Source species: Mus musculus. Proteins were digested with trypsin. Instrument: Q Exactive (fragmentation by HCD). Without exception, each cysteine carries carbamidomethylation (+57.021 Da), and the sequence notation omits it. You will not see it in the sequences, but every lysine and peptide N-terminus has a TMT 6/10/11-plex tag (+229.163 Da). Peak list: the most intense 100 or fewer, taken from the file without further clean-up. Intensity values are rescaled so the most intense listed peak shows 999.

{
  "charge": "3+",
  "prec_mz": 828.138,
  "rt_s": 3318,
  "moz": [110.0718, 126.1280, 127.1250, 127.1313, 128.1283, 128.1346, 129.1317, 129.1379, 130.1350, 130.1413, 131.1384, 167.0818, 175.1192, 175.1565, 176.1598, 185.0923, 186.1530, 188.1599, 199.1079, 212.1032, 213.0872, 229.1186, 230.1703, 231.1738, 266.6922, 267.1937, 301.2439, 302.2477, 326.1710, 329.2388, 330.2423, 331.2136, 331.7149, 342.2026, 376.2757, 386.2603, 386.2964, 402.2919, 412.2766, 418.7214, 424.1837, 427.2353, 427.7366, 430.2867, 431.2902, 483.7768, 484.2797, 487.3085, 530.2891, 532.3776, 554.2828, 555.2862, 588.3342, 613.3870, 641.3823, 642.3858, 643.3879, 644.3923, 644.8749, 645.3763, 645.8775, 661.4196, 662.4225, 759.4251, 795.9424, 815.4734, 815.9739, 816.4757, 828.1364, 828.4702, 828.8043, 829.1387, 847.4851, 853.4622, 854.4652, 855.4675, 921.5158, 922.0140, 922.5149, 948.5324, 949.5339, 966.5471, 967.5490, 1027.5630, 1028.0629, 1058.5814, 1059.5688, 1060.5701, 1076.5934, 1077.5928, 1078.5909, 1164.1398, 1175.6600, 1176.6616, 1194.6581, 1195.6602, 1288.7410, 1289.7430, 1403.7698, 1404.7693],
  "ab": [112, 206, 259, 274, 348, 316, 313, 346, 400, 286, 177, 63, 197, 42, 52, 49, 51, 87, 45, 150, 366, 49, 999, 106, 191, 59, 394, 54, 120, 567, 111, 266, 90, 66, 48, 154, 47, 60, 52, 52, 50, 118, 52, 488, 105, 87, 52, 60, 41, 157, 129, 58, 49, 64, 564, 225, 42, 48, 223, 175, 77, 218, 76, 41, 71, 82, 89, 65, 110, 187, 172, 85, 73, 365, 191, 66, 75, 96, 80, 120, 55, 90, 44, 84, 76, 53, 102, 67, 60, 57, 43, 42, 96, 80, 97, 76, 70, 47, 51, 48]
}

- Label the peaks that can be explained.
  y(1)+ +R = 175.1192, y(2)+ +K = 532.3776, y(2)++ = 266.6922, y(3)+ +E = 661.4196, y(3)++ = 331.2136, y(5)+ +AD = 847.4851, y(6)+ +T = 948.5324, y(7)+ +Q = 1076.5934, y(8)+ +V = 1175.6600, y(8)++ = 588.3342, y(9)+ +L = 1288.7410, y(9)++ = 644.8749, y(10)+ +D = 1403.7698, y(12)++ +LL = 815.4734, y(14)++ +PD = 921.5158, b(1)+ +V = 329.2388, b(2)+ +T = 430.2867, b(4)+ +PN = 641.3823, b(6)+ +PD = 853.4622, b(7)+ +L = 966.5471, b(9)+ +LD = 1194.6581, y(3)-NH3+ = 644.3923, y(4)-NH3+ = 759.4251, y(7)-H2O+ = 1058.5814, y(7)-NH3+ = 1059.5688, y(7)-NH3++ = 530.2891, b(2)-H2O+ = 412.2766, a(1)+ = 301.2439, a(2)+ = 402.2919, a(4)+ = 613.3870, precursor+++ = 828.1364, int PD-CO = 185.0923, int TP = 199.1079, int PN = 212.1032, int PD = 213.0872, int DL = 229.1186, int PDL = 326.1710, int DLL = 342.2026, int PNPD = 424.1837, int EK = 487.3085, int PDLLD = 554.2828, tag ion = 230.1703, reporter = 126.1280, reporter = 127.1250, reporter = 127.1313, reporter = 128.1283, reporter = 128.1346, reporter = 129.1317, reporter = 129.1379, reporter = 130.1350, reporter = 130.1413, reporter = 131.1384, tag ion iso1 = 231.1738, y(2)++ iso1 = 267.1937, a(1)+ iso1 = 302.2477, b(1)+ iso1 = 330.2423, y(3)++ iso1 = 331.7149, b(2)+ iso1 = 431.2902, int PDLLD iso1 = 555.2862, b(4)+ iso1 = 642.3858, b(4)+ iso2 = 643.3879, y(9)++ iso1 = 645.3763, y(9)++ iso2 = 645.8775, y(3)+ iso1 = 662.4225, y(12)++ iso1 = 815.9739, y(12)++ iso2 = 816.4757, precursor+++ iso1 = 828.4702, precursor+++ iso2 = 828.8043, precursor+++ iso3 = 829.1387, b(6)+ iso1 = 854.4652, b(6)+ iso2 = 855.4675, y(14)++ iso1 = 922.0140, y(14)++ iso2 = 922.5149, y(6)+ iso1 = 949.5339, b(7)+ iso1 = 967.5490, y(7)-NH3+ iso1 = 1060.5701, y(7)+ iso1 = 1077.5928, y(7)+ iso2 = 1078.5909, y(8)+ iso1 = 1176.6616, b(9)+ iso1 = 1195.6602, y(9)+ iso1 = 1289.7430, y(10)+ iso1 = 1404.7693

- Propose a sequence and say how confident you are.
  VTPNPDLLDLVQTADEKR, 99%

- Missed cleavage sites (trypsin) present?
  The number of missed sites is 1: after K17.

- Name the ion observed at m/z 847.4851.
  The identity of the m/z 847.4851 peak is y(5)+: the last 5 residues (ADEKR), charge 1+.